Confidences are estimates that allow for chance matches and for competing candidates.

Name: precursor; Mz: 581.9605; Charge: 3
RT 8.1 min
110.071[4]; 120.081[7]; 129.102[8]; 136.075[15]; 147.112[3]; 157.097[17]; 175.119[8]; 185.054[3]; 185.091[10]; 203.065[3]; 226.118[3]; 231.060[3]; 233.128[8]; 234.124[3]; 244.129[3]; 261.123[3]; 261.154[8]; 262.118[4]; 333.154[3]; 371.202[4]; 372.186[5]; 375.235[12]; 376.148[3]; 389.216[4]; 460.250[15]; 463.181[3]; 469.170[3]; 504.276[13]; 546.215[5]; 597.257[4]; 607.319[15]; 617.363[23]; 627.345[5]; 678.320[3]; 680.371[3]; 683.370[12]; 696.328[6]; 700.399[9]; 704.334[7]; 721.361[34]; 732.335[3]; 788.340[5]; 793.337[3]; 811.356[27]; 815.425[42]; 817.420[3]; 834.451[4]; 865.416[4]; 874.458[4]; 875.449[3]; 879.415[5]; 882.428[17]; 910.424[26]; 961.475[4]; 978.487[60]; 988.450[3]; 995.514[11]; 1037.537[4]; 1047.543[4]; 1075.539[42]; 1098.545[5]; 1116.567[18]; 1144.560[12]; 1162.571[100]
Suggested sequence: DDTHKVDVINFAQNK
Match confidence: 0.99
Monoisotopic mass: 1742.8588 Da
Precursor error: +0.5 ppm
Intensity explained: 31%
Bonds covered: 12 of 14
Precursor neutral mass: 1742.860 Da
Residues whose order the peaks leave open: T3-H4
Peak identities:
* 147.112 = y1
* 261.154 = y2
* 389.216 = y3
* 460.250 = y4
* 607.319 = y5
* 721.361 = y6
* 834.451 = y7
* 231.060 = b2
* 469.170 = b4
* 597.257 = b5
* 696.328 = b6
* 811.356 = b7
* 910.424 = b8
* 129.102 = y1-H2O
* 244.129 = y2-NH3
* 371.202 = y3-H2O
* 372.186 = y3-NH3
* 704.334 = y6-NH3
* 817.420 = y7-NH3
* 793.337 = b7-H2O
* 203.065 = a2
* 882.428 = a8
* 333.154 = int. NFA
* 110.071 = imm(H)
* 120.081 = imm(F)

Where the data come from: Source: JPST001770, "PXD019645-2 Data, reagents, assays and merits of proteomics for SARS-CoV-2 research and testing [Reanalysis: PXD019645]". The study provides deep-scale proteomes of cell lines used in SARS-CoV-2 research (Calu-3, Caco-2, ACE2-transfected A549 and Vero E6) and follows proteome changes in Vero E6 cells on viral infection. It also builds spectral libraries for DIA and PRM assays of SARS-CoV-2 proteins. Proteins were proteolysed with trypsin. Instrument | Orbitrap Fusion Lumos.